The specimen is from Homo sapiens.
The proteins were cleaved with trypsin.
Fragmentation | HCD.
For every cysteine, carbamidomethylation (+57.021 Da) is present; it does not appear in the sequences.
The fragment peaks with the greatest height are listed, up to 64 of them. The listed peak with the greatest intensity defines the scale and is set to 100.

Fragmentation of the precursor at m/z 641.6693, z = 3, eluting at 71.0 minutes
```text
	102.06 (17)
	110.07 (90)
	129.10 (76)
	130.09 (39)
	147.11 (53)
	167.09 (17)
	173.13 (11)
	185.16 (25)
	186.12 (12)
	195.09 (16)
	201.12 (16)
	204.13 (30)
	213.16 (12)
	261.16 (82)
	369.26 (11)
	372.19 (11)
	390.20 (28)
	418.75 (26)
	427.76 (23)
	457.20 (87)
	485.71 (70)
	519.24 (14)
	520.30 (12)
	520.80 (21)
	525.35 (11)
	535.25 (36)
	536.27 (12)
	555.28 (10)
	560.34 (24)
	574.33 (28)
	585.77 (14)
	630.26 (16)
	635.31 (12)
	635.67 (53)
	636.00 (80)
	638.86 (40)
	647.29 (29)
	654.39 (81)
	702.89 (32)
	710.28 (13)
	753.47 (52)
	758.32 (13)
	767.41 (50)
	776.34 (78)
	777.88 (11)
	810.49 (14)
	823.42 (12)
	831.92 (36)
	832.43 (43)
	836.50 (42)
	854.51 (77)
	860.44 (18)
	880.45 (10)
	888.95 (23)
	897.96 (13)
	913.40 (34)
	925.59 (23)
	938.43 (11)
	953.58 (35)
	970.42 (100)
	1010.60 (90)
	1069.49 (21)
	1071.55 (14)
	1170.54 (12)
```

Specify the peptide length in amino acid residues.
The peptide is 18 residues long.

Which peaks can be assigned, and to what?
147.11 [y1], 204.13 [y2], 261.16 [y3], 390.20 [y4], 519.24 [y5], 776.34 [y7], 913.40 [y8], 457.20 [y8^2+], 970.42 [y9], 485.71 [y9^2+], 1069.49 [y10], 535.25 [y10^2+], 1170.54 [y11], 585.77 [y11^2+], 635.31 [y12^2+], 777.88 [y15^2+], 213.16 [b2], 369.26 [b3], 525.35 [b5], 654.39 [b6], 753.47 [b7], 854.51 [b8], 427.76 [b8^2+], 953.58 [b9], 1010.60 [b10], 574.33 [b11^2+], 638.86 [b12^2+], 702.89 [b13^2+], 767.41 [b14^2+], 831.92 [b15^2+], 860.44 [b16^2+], 888.95 [b17^2+], 129.10 [y1-H2O], 130.09 [y1-NH3], 186.12 [y2-H2O], 372.19 [y4-H2O], 836.50 [b8-H2O], 418.75 [b8-H2O^2+], 823.42 [b15-NH3^2+], 185.16 [a2], 925.59 [a9], 635.67 [precursor-H2O^3+], 636.00 [precursor-NH3^3+], 167.09 [internal-GH-CO], 173.13 [internal-VT-CO], 195.09 [internal-GH], 201.12 [internal-VT], 102.06 [immonium E], 110.07 [immonium H], 832.43 [b15^2+ 13C]

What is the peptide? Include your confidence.
VLRGVEVTVGHEQEEGGK (almost certain)

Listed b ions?
b2, b3, b5, b6, b7, b8, b9, b10, b11, b12, b13, b14, b15, b16 and b17.

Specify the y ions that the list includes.
y1, y2, y3, y4, y5, y7, y8, y9, y10, y11, y12 and y15.

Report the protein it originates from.
Glutamine amidotransferase-like class 1 domain-containing protein 3, mitochondrial (GATD3, P0DPI2), residues 186 to 203.

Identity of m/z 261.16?
m/z 261.16 represents y3, namely the last 3 residues (GGK), charge 1+.